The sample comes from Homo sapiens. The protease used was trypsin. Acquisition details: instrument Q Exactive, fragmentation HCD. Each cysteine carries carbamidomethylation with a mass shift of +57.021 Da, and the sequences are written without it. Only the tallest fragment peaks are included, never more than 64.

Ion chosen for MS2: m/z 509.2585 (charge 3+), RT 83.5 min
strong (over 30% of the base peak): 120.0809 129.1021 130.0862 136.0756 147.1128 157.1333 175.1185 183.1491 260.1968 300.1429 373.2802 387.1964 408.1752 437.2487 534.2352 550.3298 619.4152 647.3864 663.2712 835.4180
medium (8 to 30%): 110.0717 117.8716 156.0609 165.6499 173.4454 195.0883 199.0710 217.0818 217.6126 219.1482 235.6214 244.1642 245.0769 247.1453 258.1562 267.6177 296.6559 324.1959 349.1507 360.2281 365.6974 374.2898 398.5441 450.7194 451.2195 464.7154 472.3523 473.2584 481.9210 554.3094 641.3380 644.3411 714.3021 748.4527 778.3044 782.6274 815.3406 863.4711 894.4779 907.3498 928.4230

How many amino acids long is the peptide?
Its length is 12 residues.

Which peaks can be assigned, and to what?
147.11 y1 +K; 260.20 y2 +I; 373.28 y3 +L; 472.35 y4 +V; 619.42 y5 +F; 748.45 y6 +E; 863.47 y7 +N(deam); 258.16 b2 +RT; 387.20 b3 +E; 534.24 b4 +M(ox); 267.62 b4++; 663.27 b5 +E; 778.30 b6 +N(deam); 907.35 b7 +E; 129.10 y1-H2O; 130.09 y1-NH3; 714.30 b6-CH4SO; 360.23 int FVL; 120.08 imm. F

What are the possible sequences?
RTEM(ox)EN(deam)EFVLIK
Match probability: 99%

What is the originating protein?
Keratin, type II cytoskeletal 8 (KRT8, P05787), residues 186 to 197.

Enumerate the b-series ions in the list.
b2, b3, b4, b5, b6 and b7.